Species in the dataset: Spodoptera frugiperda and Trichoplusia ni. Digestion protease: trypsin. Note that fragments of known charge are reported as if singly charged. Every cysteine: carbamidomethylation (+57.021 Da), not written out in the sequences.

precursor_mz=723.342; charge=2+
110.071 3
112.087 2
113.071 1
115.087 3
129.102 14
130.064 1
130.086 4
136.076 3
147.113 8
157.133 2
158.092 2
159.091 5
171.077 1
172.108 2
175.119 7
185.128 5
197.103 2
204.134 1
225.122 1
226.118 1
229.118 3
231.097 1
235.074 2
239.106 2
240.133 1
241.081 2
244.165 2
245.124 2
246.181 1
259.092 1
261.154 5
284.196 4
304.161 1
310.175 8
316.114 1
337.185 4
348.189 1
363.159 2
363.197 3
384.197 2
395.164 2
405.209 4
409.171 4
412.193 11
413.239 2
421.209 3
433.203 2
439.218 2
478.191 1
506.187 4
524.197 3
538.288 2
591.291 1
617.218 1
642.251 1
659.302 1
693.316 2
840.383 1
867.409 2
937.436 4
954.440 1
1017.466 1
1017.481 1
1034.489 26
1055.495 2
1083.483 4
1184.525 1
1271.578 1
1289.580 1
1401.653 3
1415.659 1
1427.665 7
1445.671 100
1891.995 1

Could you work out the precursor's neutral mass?
The m/z less the proton mass (1.00728), all multiplied by 2, is 1444.669 Da.

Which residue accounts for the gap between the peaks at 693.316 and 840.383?
They sit 147.067 apart, and that matches phenylalanine (F) (residue mass 147.068).

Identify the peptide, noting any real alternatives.
* [Gln->pyro-Glu]-QSGRPPFNSETSR	confident, 99%

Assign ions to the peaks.
112.09: Imm-R-NH3
158.09: y1-NH3+
171.08: a2+
175.12: y1+
245.12: y2-NH3+
363.20: y3+
384.20: a4+
395.16: b4-NH3+
412.19: b4+
478.19: int FNSE
693.32: y6+
840.38: y7+
867.41: b8+
937.44: y8+
954.44: b9+
1017.47: y9-NH3+
1034.49: y9+
1055.50: a10+
1083.48: b10+
1184.53: b11+
1445.67: prec+

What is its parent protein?
Dedicator of cytokinesis protein 7 isoform X1 (LOC118273235, A0A9R0EWG3, Spodoptera frugiperda), residues 1186 to 1198 (shared; other genes: 1).

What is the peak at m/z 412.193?
Ion: b4+. m/z: 412.193. Corresponds to the first 4 residues (QSGR), charge 1+.